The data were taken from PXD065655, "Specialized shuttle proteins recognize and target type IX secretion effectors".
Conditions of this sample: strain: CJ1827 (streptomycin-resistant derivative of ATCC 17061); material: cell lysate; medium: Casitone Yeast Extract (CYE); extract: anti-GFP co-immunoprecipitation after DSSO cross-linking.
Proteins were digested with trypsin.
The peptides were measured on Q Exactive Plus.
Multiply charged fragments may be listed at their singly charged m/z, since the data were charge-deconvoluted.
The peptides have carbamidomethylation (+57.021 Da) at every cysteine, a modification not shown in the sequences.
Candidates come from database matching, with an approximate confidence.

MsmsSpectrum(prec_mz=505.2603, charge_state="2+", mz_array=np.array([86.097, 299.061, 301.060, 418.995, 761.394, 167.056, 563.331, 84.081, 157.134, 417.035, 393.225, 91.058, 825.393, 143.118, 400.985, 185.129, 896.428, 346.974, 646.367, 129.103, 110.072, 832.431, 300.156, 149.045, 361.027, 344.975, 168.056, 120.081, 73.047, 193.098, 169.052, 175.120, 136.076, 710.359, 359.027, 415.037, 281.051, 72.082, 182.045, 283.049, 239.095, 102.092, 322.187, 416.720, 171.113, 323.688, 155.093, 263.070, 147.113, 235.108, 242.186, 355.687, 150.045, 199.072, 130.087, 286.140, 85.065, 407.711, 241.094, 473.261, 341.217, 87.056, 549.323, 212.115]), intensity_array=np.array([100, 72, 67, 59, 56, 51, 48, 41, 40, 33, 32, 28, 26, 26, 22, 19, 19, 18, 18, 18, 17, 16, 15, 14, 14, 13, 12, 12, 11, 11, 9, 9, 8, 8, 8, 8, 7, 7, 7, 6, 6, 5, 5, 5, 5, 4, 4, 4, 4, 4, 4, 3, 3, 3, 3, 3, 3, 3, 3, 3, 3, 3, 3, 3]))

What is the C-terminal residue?
Arginine, symbol R.

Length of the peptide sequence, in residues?
A total of 9 residues.

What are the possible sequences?
LADM[Oxidation]GIAFR
Certainty: very high, 99%

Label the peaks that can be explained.
y1 175.12, y2 322.19, y3 393.23, y5 563.33, y6 710.36, y6^2+ 355.69, y7 825.39, y8 896.43, b2 185.13, b3 300.16, y6-CH4SO 646.37, y6-CH4SO^2+ 323.69, y7-CH4SO 761.39, y8-CH4SO 832.43, a2 157.13, precursor-CH4SO^2+ 473.26, immonium L/I 86.10, immonium F 120.08

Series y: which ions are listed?
y1, y2, y3, y5, y6, y7 and y8.

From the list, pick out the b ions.
b2 and b3.

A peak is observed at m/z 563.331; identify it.
m/z 563.331 corresponds to y5, i.e. the last 5 residues (GIAFR), charge 1+.

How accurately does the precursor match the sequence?
Expected m/z 505.2604; deviation -0.2 ppm.